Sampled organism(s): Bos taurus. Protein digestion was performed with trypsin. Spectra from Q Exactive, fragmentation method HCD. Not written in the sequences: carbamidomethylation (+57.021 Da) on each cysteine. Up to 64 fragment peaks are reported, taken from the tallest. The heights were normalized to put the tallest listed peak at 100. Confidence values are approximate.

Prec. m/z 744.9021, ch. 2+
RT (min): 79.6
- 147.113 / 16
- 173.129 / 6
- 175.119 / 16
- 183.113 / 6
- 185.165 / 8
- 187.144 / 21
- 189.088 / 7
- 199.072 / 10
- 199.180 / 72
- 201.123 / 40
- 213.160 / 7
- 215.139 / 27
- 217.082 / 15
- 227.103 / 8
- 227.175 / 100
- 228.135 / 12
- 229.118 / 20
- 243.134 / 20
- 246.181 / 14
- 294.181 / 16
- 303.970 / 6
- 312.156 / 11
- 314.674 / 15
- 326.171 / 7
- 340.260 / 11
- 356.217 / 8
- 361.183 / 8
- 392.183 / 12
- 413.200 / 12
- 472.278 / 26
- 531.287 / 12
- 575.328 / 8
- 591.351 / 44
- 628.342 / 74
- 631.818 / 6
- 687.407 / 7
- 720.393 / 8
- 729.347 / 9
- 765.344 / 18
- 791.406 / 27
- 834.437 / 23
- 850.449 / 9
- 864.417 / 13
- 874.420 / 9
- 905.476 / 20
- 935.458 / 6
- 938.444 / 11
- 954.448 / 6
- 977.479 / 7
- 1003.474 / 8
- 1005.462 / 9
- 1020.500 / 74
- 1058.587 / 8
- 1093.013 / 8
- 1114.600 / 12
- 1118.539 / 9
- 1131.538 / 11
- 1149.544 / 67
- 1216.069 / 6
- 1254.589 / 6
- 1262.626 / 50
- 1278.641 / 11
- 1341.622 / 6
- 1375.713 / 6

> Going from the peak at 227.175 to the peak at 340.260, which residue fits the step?
Gap 113.085: leucine or isoleucine (L/I), residue mass 113.084.

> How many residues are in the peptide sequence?
A total of 13 residues.

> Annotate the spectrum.
| m/z | ion |
|---|---|
| 147.113 | y1 +K |
| 294.181 | y2 +F |
| 591.351 | y5 +PSI |
| 720.393 | y6 +E |
| 834.437 | y7 +N |
| 905.476 | y8 +A |
| 1020.500 | y9 +N(+0.98) |
| 1149.544 | y10 +E |
| 1262.626 | y11 +I |
| 631.818 | y11^2 |
| 1375.713 | y12 +L |
| 227.175 | b2 +IL |
| 340.260 | b3 +I |
| 1003.474 | y9-NH3 |
| 1131.538 | y10-H2O |
| 199.180 | a2 |
| 173.129 | int SI-CO |
| 183.113 | int SI-H2O |
| 201.123 | int SI |
| 215.139 | int IE-CO |
| 227.103 | int EP |
| 243.134 | int IE |
| 356.217 | int LIE |

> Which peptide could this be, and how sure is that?
ILIEN(+0.98)ANEPSIFK
Conf.: 0.99